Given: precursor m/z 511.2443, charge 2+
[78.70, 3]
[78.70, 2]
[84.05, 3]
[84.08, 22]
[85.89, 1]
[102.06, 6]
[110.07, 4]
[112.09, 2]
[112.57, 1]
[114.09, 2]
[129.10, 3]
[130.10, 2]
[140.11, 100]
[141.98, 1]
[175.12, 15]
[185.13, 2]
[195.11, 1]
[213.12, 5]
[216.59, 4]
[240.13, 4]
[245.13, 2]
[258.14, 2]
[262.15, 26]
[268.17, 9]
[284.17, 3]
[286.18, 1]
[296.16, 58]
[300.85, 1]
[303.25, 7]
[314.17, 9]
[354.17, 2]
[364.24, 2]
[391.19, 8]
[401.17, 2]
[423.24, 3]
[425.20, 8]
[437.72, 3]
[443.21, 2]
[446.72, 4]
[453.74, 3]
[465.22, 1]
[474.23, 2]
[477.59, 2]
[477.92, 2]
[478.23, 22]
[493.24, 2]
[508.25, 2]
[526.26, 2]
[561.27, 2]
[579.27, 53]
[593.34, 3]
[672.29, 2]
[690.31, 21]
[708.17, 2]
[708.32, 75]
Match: EK(prop)ETSESR [90%]
Modified residues: propionylation on K2; Chemical formula: C40H68N12O19; Calculated monoisotopic mass: 1020.4724 Da; Share of listed intensity explained: 60%; Bonds covered: 7 of 7; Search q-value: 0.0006; Protein: Band 4.1-like protein 2 (EPB41L2, O43491); Precursor neutral mass: 1020.474 Da; Order not fixed by the main ion series: none
Fragment ions:
y1 175.12
y2 262.15
y3 391.19
y4 478.23
y5 579.27
y6 708.32
y7(2+) 446.72
b2 314.17
b3 443.21
y2-NH3 245.13
y5-H2O 561.27
y6-H2O 690.31
y7-H2O(2+) 437.72
b2-H2O 296.16
b3-H2O 425.20
a1 102.06
a2 286.18
immonium E-H2O 84.05
immonium R-NH3 112.09

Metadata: The biological material was derived from Homo sapiens. Conditions of this sample: strain: U2OS; material: cells (histone gel bands from total extract). Proteolysis: trypsin. Fragmentation was carried out by HCD, with Q Exactive HF as the instrument.